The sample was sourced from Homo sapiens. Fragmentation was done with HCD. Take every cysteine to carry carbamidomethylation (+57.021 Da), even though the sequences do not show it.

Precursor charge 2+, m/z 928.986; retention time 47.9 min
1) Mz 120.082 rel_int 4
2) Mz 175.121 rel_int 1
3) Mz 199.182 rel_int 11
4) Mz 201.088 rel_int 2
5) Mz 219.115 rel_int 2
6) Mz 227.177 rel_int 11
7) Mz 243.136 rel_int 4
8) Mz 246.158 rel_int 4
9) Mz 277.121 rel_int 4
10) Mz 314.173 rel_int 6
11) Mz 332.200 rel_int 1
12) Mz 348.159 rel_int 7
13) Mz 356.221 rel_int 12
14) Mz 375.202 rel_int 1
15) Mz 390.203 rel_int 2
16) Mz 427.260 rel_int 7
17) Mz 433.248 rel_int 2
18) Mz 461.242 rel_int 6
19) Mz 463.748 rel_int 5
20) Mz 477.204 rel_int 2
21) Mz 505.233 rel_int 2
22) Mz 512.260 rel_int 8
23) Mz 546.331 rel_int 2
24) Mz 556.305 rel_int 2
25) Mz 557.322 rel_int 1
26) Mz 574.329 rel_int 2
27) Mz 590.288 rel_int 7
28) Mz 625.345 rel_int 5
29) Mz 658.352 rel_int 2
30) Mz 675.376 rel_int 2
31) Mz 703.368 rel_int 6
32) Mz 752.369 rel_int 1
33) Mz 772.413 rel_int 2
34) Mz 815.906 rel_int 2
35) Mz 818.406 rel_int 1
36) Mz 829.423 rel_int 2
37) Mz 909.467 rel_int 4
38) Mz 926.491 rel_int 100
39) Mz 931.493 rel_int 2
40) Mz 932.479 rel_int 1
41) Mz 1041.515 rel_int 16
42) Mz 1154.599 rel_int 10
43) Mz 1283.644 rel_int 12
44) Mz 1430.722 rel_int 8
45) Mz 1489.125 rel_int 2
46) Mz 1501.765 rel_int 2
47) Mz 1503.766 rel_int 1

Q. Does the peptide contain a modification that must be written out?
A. Nope.

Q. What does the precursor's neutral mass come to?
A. Neutral mass = 2 × (m/z − 1.00728) = 1855.957 Da.

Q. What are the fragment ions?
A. 175.121 -> y1+; 246.158 -> y2+; 375.202 -> y3+; 512.260 -> y4+; 625.345 -> y5+; 772.413 -> y6+; 829.423 -> y7+; 926.491 -> y8+; 463.748 -> y8++; 1041.515 -> y9+; 1154.599 -> y10+; 1283.644 -> y11+; 1430.722 -> y12+; 1501.765 -> y13+; 815.906 -> y14++; 227.177 -> b2+; 356.221 -> b3+; 427.260 -> b4+; 574.329 -> b5+; 703.368 -> b6+; 931.493 -> b8+; 909.467 -> y8-NH3+; 199.182 -> a2+; 546.331 -> a5+; 675.376 -> a6+; 201.088 -> internal-EA; 219.115 -> internal-AF; 243.136 -> internal-LE; 277.121 -> internal-FE; 314.173 -> internal-LEA; 348.159 -> internal-EAF; 390.203 -> internal-FEL; 461.242 -> internal-LEAF; 477.204 -> internal-EAFE; 505.233 -> internal-FELD; 120.082 -> imm(F)

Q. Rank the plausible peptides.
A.
  ILEAFELDPGFIHEAR - 0.99

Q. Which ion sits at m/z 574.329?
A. The peak at m/z 574.329 is b5+: the first 5 residues (ILEAF), charge 1+.

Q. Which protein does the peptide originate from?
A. Interleukin-9 receptor (IL9R, Q01113), residues 208 to 223.

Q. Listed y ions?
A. y1, y2, y3, y4, y5, y6, y7, y8, y9, y10, y11, y12, y13 and y14.

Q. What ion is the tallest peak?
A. Ion: y8+. m/z: 926.491. Corresponds to the last 8 residues (PGFIHEAR), charge 1+.